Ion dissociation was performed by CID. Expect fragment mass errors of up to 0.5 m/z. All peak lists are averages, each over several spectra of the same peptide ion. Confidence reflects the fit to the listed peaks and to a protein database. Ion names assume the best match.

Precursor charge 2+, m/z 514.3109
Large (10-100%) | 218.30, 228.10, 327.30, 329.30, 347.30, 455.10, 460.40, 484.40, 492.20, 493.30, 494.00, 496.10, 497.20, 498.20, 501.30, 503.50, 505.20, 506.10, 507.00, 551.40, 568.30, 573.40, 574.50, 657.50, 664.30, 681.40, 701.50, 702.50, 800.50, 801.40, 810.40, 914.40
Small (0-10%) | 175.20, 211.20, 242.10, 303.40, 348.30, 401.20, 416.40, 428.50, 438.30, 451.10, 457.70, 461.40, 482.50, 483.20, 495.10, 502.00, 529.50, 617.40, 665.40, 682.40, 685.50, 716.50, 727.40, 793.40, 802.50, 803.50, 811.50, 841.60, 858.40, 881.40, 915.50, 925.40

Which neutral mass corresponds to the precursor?
Result 1026.607 Da; calc: (m/z − 1.00728) × 2.

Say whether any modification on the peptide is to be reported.
The answer is no.

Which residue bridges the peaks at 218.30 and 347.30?
The interval measures 129.00 and matches glutamate (E), residue mass 129.04.

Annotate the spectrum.
218.30 -> y2; 347.30 -> y3; 460.40 -> y4; 573.40 -> y5; 701.50 -> y6; 800.50 -> y7; 914.40 -> y8; 457.70 -> y8(2+); 228.10 -> b2; 327.30 -> b3; 455.10 -> b4; 568.30 -> b5; 681.40 -> b6; 810.40 -> b7; 881.40 -> b8; 329.30 -> y3-H2O; 211.20 -> b2-NH3; 438.30 -> b4-NH3; 551.40 -> b5-NH3; 664.30 -> b6-NH3; 793.40 -> b7-NH3; 505.20 -> prec-H2O(2+); 461.40 -> y4+i; 574.50 -> y5+i; 665.40 -> b6-NH3+i; 682.40 -> b6+i; 702.50 -> y6+i; 801.40 -> y7+i; 811.50 -> b7+i; 915.50 -> y8+i

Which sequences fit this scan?
INVQLIEAK (0.99)